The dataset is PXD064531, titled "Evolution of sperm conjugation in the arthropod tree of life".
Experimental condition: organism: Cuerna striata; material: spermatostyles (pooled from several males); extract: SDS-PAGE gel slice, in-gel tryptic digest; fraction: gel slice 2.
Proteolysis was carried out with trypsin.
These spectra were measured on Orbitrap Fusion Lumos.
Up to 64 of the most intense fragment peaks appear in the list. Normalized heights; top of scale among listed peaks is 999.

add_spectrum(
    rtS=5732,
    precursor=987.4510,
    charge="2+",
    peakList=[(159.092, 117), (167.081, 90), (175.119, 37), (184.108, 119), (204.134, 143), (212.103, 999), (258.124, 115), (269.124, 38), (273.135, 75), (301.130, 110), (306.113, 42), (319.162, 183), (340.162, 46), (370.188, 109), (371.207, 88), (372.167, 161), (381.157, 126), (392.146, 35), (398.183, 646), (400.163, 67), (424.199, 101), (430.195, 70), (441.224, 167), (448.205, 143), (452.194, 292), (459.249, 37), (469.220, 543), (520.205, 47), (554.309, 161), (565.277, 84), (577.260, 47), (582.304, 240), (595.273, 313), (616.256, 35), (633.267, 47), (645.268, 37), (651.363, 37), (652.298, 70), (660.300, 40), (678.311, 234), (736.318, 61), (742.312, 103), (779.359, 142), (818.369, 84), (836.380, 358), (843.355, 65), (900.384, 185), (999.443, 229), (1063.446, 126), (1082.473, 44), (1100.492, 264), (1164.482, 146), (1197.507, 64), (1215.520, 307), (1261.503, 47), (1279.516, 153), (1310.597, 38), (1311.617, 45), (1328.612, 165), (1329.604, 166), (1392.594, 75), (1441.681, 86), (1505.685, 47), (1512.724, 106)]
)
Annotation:
ion	m/z
b2	212.103
b3	398.183
b4	469.220
y8-CH4SO	836.380
y5	595.273
y11-CH4SO	1215.520
b4-NH3	452.194
y10-CH4SO	1100.492
b5	582.304
y6-CH4SO	678.311
y9-CH4SO	999.443
y8	900.384
y3	319.162
a4	441.224
internal NWA	372.167
a5	554.309
y11	1279.516
y10	1164.482
y2	204.134
y4	448.205
y7-CH4SO	779.359
y9	1063.446
b3-NH3	381.157
a2	184.108
W immonium	159.092
internal WA	258.124
internal NW	301.130
a3	370.188
y14-CH4SO	1512.724
y6	742.312
internal WAL	371.207
y13-CH4SO	1441.681
b5-NH3	565.277
internal NW-CO	273.135
y12	1392.594
y4-H2O	430.195
y7	843.355
y5-H2O	577.260
y13	1505.685
y11-H2O	1261.503
internal GTM[Oxidation]	306.113
internal FED	392.146
Proposed peptide: PNWALIDTYGTM[Oxidation]FEDGK, probability 0.95
Chemical formula: C89H128N20O29S
Error: -0.1 ppm
Matched intensity: 85%
Bond coverage: 14 of 16
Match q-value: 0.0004
Measured neutral mass: 1972.887 Da
Stretches of unproven order: P1-N2, G16-K17